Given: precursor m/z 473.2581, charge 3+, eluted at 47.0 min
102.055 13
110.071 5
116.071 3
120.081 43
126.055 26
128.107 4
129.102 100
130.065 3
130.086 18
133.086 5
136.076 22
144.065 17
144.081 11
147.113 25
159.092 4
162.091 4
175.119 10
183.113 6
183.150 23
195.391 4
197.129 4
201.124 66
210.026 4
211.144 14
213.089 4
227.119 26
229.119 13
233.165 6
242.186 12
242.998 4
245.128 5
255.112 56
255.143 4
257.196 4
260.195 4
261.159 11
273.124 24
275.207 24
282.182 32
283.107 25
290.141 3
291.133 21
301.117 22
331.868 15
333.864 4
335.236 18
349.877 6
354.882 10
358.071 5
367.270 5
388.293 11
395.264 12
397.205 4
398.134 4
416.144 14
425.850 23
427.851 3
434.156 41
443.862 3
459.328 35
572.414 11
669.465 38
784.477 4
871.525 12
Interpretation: [Acetyl]-EFDLSDPLALKK
Match probability: 99%
Alternative assignments: nothing close
Elemental formula: C65H104N14O21 | Explained intensity: 50% | From protein: RIB43A-like with coiled-coils protein 2 (RIBC2, Q9H4K1) | Location: 114-125 | Protein's organism: Homo sapiens | Neutral mass: 1416.752 Da | Stretches of unproven order: E1-D3, S5-D6
Marked peaks: 129.102 = y1-H2O | 120.081 = imm(F) | 434.156 = b3 | 669.465 = y6 | 459.328 = y4 | 282.182 = internal PLA | 147.113 = y1 | 275.207 = y2 | 301.117 = b2-H2O | 291.133 = a2 | 335.236 = y6²⁺ | 130.086 = y1-NH3 | 144.065 = a1 | 416.144 = b3-H2O | 102.055 = imm(E) | 395.264 = internal PLAL | 871.525 = y8 | 572.414 = y5 | 388.293 = y3 | 257.196 = y2-H2O

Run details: Sample organism: Homo sapiens. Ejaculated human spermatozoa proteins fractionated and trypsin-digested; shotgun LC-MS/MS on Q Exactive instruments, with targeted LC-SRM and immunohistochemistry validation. Sample details: material: ejaculated spermatozoa. Digestion: trypsin. Fragmentation type: HCD.